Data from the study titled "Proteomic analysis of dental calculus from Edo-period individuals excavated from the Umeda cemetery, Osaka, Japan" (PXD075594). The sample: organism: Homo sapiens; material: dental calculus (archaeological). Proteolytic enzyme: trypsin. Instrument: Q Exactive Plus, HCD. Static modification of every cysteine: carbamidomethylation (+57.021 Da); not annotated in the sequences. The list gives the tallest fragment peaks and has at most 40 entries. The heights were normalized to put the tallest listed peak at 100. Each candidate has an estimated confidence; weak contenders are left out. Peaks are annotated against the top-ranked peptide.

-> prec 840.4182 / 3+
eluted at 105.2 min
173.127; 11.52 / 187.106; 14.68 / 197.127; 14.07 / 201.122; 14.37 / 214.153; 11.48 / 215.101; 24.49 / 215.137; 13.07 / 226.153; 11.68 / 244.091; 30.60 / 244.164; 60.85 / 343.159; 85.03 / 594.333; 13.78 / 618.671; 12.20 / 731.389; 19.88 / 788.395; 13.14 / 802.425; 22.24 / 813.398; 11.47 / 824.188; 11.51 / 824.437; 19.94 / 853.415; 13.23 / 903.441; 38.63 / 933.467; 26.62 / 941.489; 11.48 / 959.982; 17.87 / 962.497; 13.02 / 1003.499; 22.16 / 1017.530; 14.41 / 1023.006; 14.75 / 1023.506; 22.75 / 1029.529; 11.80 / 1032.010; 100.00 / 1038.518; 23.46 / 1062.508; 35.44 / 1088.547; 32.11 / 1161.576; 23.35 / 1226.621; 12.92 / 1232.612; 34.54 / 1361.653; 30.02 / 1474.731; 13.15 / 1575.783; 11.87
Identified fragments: 173.127 is internal SL-CO | 187.106 is a2 | 197.127 is internal LT-H2O | 201.122 is internal SL | 215.101 is b2 | 215.137 is internal LT | 244.091 is internal N[Deamidated]Q | 343.159 is b3 | 594.333 is y5 | 731.389 is y6 | 788.395 is y14(2+) | 802.425 is y7 | 903.441 is y16(2+) | 933.467 is y8 | 959.982 is y17(2+) | 1003.499 is y18(2+) | 1023.006 is y19-H2O(2+) | 1023.506 is y19-H2O(2+) M+1 | 1032.010 is y19(2+) | 1062.508 is y9 | 1088.547 is y20(2+) | 1161.576 is y10 | 1232.612 is y11 | 1361.653 is y12 | 1474.731 is y13 | 1575.783 is y14
Best match: VN[Deamidated]QIGSLTETLEAVEMAHRAGYK via the M+1 peak [0.85]
Modifications: deamidation on N2 | Elemental formula: C108H176N30O37S | Intensity explained: 75%